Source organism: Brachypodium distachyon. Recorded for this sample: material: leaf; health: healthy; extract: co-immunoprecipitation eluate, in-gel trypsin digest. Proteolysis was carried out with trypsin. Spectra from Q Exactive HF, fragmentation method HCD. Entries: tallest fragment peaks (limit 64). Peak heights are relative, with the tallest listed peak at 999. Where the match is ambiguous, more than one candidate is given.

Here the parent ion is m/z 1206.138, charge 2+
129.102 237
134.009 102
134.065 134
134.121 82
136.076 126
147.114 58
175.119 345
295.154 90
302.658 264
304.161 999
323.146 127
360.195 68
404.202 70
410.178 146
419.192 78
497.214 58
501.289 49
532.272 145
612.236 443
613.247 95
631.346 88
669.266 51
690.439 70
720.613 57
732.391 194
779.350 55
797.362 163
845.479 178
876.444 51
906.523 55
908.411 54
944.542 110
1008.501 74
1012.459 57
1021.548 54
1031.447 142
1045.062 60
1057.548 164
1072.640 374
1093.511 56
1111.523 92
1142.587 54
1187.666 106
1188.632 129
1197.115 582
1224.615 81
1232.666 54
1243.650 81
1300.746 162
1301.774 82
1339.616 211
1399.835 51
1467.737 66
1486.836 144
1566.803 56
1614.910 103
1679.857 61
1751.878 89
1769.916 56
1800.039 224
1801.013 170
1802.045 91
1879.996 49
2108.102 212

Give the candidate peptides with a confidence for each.
AGGHSSDGKQSVLDKVITVLDER
Probability correct: 0.99

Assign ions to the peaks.
175.119 [y1], 295.154 [a4], 304.161 [y2], 323.146 [b4], 410.178 [b5], 419.192 [y3], 497.214 [b6], 532.272 [y4], 612.236 [b7], 631.346 [y5], 669.266 [b8], 732.391 [y6], 779.350 [b9-H2O], 797.362 [b9], 845.479 [y7], 944.542 [y8], 1012.459 [b11], 1045.062 [y19^2], 1072.640 [y9], 1093.511 [b12-H2O], 1111.523 [b12], 1187.666 [y10], 1197.115 [precursor-H2O^2], 1224.615 [b13], 1300.746 [y11], 1339.616 [b14], 1399.835 [y12], 1467.737 [b15], 1486.836 [y13], 1566.803 [b16], 1614.910 [y14], 1679.857 [b17], 1800.039 [y16], 1879.996 [b19], 2108.102 [b21]

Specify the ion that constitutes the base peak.
It is y2 at m/z 304.161: the last 2 residues (ER), charge 1+.

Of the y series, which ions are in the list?
y1, y2, y3, y4, y5, y6, y7, y8, y9, y10, y11, y12, y13, y14, y16 and y19.

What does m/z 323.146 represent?
The peak at m/z 323.146 is assigned to b4, which represents the first 4 residues (AGGH), charge 1+.

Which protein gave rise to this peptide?
Sedoheptulose-1,7-bisphosphatase, chloroplastic (LOC100828873, I1HTG2), residues 335 to 357.